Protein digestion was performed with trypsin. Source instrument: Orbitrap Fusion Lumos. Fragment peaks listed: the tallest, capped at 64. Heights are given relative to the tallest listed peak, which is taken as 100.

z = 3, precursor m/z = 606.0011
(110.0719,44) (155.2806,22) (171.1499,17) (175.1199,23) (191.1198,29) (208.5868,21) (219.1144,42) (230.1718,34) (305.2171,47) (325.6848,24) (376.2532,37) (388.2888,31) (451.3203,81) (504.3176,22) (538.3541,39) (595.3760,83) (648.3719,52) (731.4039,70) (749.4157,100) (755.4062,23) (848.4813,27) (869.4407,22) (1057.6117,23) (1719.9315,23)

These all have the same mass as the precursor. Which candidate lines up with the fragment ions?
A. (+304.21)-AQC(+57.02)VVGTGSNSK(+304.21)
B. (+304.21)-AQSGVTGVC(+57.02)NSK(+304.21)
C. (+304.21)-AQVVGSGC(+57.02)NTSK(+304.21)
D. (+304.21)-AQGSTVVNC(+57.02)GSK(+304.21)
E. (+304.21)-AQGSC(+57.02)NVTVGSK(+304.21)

The answer is D.

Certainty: 99%
Fragment assignments:
intact tag: 305.2171
b1: 376.2532
y1: 451.3203
b2: 504.3176
y2: 538.3541
y3: 595.3760
b4: 648.3719
b5-18: 731.4039
b5: 749.4157
y4: 755.4062
b6: 848.4813
y5: 869.4407